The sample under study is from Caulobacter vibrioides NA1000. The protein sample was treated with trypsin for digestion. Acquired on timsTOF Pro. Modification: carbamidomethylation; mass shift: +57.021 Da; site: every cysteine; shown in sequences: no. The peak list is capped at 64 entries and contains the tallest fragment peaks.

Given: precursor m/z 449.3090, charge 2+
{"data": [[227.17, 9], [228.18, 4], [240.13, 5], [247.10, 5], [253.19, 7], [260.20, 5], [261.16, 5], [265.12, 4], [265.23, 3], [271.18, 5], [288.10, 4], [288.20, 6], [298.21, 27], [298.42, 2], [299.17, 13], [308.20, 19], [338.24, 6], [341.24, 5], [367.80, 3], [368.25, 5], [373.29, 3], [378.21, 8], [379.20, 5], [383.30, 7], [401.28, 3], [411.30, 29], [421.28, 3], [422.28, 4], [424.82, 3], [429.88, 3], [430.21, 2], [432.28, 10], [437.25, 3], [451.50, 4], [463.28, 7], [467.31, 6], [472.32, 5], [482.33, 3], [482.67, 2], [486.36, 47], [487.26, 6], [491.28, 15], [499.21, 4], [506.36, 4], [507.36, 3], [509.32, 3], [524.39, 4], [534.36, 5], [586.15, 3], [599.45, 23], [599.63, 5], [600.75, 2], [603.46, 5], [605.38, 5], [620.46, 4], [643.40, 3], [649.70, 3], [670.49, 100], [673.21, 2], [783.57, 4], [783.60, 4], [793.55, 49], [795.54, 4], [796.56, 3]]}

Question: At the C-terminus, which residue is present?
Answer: Residue: lysine (K).

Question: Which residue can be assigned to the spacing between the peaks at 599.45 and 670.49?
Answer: The peaks are 71.04 apart, matching alanine (A) with residue mass 71.04.

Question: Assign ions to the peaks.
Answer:
mz,ion
260.20,y2
486.36,y4
599.45,y5
670.49,y6
783.57,y7
299.17,b3
271.18,a3
298.21,int. LAI
411.30,int. LAIL

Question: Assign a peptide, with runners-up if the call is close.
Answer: NLAILLLK
Chance of being right: 99%

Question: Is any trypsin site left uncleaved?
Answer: No missed sites.

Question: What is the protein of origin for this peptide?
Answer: protein O-GlcNAc transferase (CCNA_00118, A0A0H3C4I9), residues 196 to 203.

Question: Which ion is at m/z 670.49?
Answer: m/z 670.49 is y6: the last 6 residues (AILLLK), charge 1+.